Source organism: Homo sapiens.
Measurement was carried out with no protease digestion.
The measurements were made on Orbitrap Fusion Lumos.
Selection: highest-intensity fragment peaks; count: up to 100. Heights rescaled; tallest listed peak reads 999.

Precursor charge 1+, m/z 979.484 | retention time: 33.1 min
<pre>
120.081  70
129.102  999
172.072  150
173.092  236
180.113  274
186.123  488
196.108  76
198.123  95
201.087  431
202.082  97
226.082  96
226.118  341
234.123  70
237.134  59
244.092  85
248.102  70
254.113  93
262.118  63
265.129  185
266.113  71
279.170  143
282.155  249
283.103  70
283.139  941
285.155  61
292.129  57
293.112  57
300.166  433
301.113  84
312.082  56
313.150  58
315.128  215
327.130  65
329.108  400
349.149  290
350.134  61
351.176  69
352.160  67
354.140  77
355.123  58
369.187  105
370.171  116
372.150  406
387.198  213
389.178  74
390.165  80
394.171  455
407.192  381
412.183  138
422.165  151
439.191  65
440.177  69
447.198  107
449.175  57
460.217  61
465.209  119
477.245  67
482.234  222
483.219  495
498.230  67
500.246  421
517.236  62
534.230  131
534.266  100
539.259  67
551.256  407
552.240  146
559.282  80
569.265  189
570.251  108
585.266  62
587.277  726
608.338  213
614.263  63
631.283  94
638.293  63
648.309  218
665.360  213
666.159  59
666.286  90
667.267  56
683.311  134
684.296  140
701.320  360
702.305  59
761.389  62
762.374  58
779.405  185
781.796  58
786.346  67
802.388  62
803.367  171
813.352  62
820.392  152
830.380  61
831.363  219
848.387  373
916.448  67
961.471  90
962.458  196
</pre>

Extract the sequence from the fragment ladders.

The precursor ion (m/z 979.484, charge 1+) has a neutral mass of 978.477 Da.

Reading from the C-terminal end, the y series starts at water plus a proton (19.018):
y2 279.170: +260.152 = a gap consistent with F + L/I
y? 608.338: +329.168 = an open gap
y? 665.360: +57.022 = G
y? 779.405: +114.045 = N
Whole peptide (MH+) minus the last y ion: 200.08 = a gap consistent with A + E, or C + P

The b series goes from the N-terminus, and its starting value is a proton (1.007):
b2 201.087: +200.080 = a gap consistent with A + E, or C + P
b3 315.128: +114.041 = N
b4 372.150: +57.022 = G
b5 500.246: +128.096 = K
b6 587.277: +87.031 = S
b7 701.320: +114.043 = N
b8 848.387: +147.067 = F
From the end of the b ladder to the whole peptide (MH+, less water): 113.09 = L/I

Together the steps give (200.080 Da)NGKSNFL, with each open stretch written as its mass. I and L are not distinguished.

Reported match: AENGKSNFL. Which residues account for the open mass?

200.080: AE, 200.080 by calculation
Peptide mass: 978.477 Da (calculated).

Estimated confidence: 99%
Peak labels:
mz,ion
279.170,y2
608.338,y5
665.360,y6
779.405,y7
201.087,b2
315.128,b3
372.150,b4
500.246,b5
587.277,b6
701.320,b7
848.387,b8
761.389,y7-H2O
762.374,y7-NH3
354.140,b4-H2O
355.123,b4-NH3
482.234,b5-H2O
483.219,b5-NH3
569.265,b6-H2O
570.251,b6-NH3
683.311,b7-H2O
684.296,b7-NH3
830.380,b8-H2O
831.363,b8-NH3
173.092,a2
559.282,a6
820.392,a8
961.471,precursor-H2O
962.458,precursor-NH3
283.103,int(ENG-H2O)
300.166,int(NGK)
301.113,int(ENG)
349.149,int(SNF)
387.198,int(NGKS)
477.245,int(KSNF)
120.081,imm(F)